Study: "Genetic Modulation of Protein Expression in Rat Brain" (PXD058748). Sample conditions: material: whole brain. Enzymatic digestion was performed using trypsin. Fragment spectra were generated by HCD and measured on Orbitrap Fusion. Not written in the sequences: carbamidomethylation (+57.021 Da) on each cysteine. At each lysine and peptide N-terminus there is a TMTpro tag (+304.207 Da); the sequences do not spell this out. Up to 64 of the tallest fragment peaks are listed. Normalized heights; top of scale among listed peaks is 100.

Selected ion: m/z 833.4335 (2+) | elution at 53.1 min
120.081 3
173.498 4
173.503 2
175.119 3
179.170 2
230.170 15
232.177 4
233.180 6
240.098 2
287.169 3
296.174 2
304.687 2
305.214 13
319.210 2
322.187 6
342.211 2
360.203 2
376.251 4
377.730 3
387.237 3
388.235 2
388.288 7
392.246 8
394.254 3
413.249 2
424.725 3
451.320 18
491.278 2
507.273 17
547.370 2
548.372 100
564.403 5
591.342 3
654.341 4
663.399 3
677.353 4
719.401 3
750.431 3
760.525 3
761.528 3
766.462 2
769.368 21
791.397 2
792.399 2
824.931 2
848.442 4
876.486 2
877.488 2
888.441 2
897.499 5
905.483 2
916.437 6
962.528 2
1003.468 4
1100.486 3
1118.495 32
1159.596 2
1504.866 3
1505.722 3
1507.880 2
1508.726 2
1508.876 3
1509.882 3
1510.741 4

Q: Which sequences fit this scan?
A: SDFDFSDPK, probability 0.99

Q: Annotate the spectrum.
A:
m/z 120.081: F immonium
m/z 305.214: tag ion
m/z 392.246: b1
m/z 451.320: y1
m/z 507.273: b2
m/z 548.372: y2
m/z 654.341: b3
m/z 663.399: y3
m/z 750.431: y4
m/z 769.368: b4
m/z 888.441: a5
m/z 897.499: y5
m/z 916.437: b5
m/z 1003.468: b6
m/z 1100.486: b7-18
m/z 1118.495: b7
m/z 1159.596: y7
Probable co-eluting peptide: ASQQELSALQQNQSDLK/3 at m/z 832.79, with y2 564.403, b3 591.342, b4 719.401, y4 766.462, b5 848.442